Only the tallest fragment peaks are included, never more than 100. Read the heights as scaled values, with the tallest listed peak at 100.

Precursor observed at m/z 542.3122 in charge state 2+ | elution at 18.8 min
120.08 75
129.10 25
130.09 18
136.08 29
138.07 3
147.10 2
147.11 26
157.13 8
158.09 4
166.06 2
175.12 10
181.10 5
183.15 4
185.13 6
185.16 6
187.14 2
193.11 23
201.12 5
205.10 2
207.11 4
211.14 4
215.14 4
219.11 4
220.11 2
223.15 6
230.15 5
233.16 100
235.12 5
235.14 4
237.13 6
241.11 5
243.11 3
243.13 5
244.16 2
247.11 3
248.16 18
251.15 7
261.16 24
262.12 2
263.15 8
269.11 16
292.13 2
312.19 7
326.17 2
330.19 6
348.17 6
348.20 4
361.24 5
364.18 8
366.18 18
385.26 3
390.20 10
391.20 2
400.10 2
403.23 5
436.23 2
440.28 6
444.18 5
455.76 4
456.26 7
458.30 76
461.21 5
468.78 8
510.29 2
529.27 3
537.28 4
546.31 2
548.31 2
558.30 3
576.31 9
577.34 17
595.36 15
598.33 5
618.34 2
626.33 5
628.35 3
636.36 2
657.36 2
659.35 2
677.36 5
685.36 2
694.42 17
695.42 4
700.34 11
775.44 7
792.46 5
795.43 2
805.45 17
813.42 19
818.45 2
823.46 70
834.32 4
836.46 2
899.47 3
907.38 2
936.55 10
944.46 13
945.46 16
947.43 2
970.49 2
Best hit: FIQ[Deamidated]VHPITK
Match confidence: 0.99
Molecular formula: C52H82N12O13
Monoisotopic mass: 1082.6124 Da
Mass error: -2.4 ppm
Observed mass: 1082.610 Da
Stretches of unproven order: none
Fragment matches: 233.16 (a2) | 458.30 (y4) | 120.08 (imm. F) | 823.46 (y7) | 147.11 (y1) | 129.10 (y1-18) | 261.16 (b2) | 366.18 (int Q[Deamidated]VH) | 130.09 (y1-17) | 248.16 (y2) | 694.42 (y6) | 805.45 (y7-18) | 577.34 (y5-18) | 595.36 (y5) | 390.20 (b3) | 936.55 (y8) | 468.78 (y8^2) | 312.19 (int PIT) | 237.13 (int VH) | 440.28 (y4-18) | 403.23 (y7-18^2) | 235.12 (int HP) | 626.33 (b5) | 230.15 (y2-18) | 243.13 (int IQ[Deamidated]) | 598.33 (a5) | 361.24 (y3) | 348.20 (int HPI) | 211.14 (int PI) | 215.14 (int IT) | 183.15 (int PI-28) | 836.46 (b7) | 187.14 (int IT-28) | 818.45 (b7-18)
Probable second peptide in the scan: HMIYTFGGR (2+), giving 175.12 (y1) | 269.11 (b2) | 436.23 (y4) | 537.28 (y5) | 700.34 (y6) | 813.42 (y7) | 944.46 (y8)

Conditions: Sample species: Homo sapiens. The sample: run type: fraction series; strain: HEK293; material: cells; dose: 1 mg peptide; fraction: 06. The sample was digested using trypsin. MS2 fragmentation method: HCD.